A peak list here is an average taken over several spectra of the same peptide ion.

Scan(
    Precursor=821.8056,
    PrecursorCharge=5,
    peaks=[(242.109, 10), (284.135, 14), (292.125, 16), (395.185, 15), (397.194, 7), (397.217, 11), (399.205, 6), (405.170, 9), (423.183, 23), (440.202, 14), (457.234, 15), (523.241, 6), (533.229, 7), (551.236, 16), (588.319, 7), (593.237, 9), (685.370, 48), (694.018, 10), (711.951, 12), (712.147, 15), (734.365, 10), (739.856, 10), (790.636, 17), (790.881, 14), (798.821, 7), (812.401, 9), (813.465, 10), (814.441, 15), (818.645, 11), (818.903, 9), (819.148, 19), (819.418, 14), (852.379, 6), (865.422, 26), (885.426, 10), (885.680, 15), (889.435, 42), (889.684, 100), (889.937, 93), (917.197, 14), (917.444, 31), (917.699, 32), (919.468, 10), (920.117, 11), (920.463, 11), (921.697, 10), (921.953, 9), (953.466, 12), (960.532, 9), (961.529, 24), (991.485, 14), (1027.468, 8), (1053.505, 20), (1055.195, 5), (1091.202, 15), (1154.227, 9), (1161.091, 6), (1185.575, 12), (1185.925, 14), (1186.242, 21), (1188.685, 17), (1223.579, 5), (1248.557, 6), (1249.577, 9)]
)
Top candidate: STAYQPWIWNTGNHEIEYRPDLGETSVFKPYLHR
Confidence: good, 90%
Theoretical neutral mass: 4103.9918 Da | Bond coverage: 9 of 33
Explained peaks: {"242.109": "b3-H2O", "395.185": "a4", "397.217": "internal PWI", "405.170": "b4-H2O", "423.183": "b4", "523.241": "a5", "533.229": "b5-H2O", "551.236": "b5", "588.319": "y4", "685.370": "y5", "813.465": "y6", "960.532": "y7", "991.485": "y25+++", "1053.505": "y26+++", "1091.202": "y27+++", "1185.575": "y29+++", "1185.925": "y29+++ 13C", "1186.242": "y29+++ 13C2"}

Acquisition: Species: Zea mays. Ions fragmented via CID.